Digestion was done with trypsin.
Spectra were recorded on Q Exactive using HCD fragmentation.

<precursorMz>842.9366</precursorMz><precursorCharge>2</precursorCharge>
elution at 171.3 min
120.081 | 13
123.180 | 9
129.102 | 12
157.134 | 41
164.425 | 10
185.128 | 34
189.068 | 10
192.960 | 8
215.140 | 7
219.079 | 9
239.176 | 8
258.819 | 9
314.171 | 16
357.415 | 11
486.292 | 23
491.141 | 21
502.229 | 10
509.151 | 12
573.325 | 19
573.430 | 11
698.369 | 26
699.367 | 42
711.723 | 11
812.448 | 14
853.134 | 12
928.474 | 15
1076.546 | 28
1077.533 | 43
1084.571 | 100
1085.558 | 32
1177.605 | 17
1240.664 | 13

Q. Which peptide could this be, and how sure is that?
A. AIEMGVPDLWSPELK (99%)

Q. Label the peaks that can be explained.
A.
* 129.102 = y1-H2O
* 157.134 = a2
* 185.128 = b2
* 314.171 = b3
* 486.292 = y4
* 502.229 = b5
* 573.325 = y5
* 1084.571 = y9
* 1240.664 = y11

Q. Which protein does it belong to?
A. Anaerobic nitrite reductase GLB0 (GLB0, Q9M630), residues 139 to 153.

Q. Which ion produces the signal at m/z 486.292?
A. At m/z 486.292: y4, corresponding to the last 4 residues (PELK), charge 1+.

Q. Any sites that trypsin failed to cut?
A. No site was missed.